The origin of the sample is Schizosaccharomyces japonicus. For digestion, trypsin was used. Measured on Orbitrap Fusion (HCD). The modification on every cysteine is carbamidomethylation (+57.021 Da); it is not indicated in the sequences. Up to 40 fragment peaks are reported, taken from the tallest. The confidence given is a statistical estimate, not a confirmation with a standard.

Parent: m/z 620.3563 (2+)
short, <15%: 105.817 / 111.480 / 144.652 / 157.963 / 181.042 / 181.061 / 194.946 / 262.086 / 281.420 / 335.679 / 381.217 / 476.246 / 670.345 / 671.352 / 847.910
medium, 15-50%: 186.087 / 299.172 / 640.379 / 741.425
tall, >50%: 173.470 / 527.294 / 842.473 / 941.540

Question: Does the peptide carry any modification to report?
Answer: No modification to report.

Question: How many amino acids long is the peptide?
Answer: It contains 12 residues.

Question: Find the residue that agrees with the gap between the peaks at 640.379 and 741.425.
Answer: Gap: 101.046 | Match: threonine (T) | Residue mass: 101.048

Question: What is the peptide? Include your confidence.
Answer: ANIVTTLPSAPR
ID confidence: firm, 99%
Also possible: none in contention

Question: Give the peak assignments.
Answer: 186.087 [b_2], 299.172 [b_3], 381.217 [b_4-NH3], 527.294 [y_5], 640.379 [y_6], 741.425 [y_7], 842.473 [y_8], 941.540 [y_9]